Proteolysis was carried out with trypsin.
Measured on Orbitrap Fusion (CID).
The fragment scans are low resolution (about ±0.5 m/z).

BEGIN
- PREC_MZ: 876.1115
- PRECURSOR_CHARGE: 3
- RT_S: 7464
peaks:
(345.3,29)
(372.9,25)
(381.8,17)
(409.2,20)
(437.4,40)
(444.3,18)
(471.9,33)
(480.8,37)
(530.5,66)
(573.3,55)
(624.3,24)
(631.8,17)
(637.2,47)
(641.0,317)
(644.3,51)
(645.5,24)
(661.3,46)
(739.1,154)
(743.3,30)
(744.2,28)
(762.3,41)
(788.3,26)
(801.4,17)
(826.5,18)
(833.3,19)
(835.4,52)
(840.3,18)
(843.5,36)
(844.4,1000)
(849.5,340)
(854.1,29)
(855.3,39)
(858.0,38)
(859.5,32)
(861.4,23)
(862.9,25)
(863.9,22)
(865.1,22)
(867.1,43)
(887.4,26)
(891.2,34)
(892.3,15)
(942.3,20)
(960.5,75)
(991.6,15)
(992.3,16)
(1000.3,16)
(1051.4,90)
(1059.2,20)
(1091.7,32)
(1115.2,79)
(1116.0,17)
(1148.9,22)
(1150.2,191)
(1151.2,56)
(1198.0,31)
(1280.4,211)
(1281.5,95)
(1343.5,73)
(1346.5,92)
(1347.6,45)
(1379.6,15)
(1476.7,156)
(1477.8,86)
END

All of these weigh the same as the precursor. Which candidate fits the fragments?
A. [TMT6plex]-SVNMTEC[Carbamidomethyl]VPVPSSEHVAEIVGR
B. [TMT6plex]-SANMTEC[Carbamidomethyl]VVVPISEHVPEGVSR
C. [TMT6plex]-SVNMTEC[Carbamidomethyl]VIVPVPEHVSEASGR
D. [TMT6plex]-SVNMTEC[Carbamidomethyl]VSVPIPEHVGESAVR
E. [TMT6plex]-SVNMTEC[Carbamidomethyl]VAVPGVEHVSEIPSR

A
Counting the matched b and y ions gives 22 for A, 4 for B, 10 for C, 12 for D and 10 for E.

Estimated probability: 99%
Fragment annotation:
y5: 573.3
y7: 743.3
y12: 1280.4
y12²⁺: 641.0
y13: 1379.6
y14: 1476.7
y14²⁺: 739.1
y15²⁺: 788.3
b4: 661.3
b5: 762.3
b7: 1051.4
b10: 1346.5
b20²⁺: 1198.0
y16-H2O²⁺: 859.5
y12 iso1: 1281.5
b10 iso1: 1347.6
y14 iso1: 1477.8